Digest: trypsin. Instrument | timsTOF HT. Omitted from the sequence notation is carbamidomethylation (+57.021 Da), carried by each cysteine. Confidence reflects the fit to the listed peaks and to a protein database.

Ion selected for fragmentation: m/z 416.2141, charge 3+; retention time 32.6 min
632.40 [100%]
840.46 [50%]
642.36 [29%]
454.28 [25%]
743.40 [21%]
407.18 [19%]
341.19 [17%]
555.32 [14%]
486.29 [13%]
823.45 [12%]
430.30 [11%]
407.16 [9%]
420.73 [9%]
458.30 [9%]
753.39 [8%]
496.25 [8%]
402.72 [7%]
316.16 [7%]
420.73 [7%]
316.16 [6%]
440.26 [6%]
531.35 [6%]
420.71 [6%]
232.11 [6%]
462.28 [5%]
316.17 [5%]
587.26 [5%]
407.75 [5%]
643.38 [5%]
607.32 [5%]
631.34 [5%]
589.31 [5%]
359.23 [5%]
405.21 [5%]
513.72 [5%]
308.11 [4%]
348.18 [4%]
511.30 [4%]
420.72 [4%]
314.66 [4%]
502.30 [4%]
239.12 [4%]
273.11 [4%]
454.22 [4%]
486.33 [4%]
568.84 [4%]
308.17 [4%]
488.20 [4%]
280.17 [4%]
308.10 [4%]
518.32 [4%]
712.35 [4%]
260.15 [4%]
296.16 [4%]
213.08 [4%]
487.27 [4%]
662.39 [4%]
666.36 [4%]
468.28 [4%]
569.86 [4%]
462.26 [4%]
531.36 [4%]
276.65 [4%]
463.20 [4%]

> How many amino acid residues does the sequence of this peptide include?
The peptide is 11 residues long.

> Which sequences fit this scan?
* FCVPTSTLGHK: 99%

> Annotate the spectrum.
{"308.11": "b2", "308.17": "internal LGH", "341.19": "y3", "407.18": "b3", "420.73": "y8^2", "454.28": "y4", "555.32": "y5", "587.26": "b5-H2O", "642.36": "y6", "743.40": "y7", "823.45": "y8-NH3", "840.46": "y8"}

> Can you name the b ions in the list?
b2 and b3.

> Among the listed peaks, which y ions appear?
y3, y4, y5, y6, y7 and y8.

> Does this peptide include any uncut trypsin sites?
No missed cleavages.